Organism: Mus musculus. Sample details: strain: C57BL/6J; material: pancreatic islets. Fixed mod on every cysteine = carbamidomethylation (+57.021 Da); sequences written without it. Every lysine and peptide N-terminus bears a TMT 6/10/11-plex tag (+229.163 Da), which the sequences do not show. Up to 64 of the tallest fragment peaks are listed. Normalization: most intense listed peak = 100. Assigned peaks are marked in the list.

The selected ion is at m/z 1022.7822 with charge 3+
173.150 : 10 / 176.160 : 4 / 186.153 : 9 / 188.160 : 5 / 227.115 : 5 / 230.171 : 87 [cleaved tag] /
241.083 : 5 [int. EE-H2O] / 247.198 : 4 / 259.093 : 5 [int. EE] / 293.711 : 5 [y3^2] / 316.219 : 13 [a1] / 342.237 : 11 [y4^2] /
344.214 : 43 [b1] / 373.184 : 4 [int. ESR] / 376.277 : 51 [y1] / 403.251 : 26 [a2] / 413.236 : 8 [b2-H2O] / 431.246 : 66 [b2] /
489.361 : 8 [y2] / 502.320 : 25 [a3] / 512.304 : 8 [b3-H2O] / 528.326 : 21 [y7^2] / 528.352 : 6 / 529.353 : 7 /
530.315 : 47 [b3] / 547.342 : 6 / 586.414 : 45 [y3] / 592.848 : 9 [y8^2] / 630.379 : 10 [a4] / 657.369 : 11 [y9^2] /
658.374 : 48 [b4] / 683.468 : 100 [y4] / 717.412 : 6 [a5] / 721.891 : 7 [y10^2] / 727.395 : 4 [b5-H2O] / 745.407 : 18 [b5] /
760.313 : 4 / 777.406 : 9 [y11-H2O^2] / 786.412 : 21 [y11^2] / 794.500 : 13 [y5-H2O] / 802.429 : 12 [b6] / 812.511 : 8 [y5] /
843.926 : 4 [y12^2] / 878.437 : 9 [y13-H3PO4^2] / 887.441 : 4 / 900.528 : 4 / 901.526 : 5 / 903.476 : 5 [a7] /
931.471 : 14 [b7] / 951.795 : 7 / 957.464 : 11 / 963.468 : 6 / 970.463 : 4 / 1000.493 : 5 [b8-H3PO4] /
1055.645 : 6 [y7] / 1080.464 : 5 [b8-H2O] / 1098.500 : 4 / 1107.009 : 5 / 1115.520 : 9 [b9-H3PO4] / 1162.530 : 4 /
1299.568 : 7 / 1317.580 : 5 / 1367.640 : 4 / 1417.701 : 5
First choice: NSVQSGES[Phospho]DS[Phospho]DEEEESREPPIK [0.99]
Modified residues: phosphorylation on S8 and phosphorylation on S10 | Cleavages seen: 18 of 21 | Protein match: E3 ubiquitin-protein ligase MYCBP2 (Mycbp2, Q7TPH6) | Location: 174-195 | Protein's organism: Mus musculus | Measured neutral mass: 3065.325 Da | Order taken from the database: S8-S10, S16-R17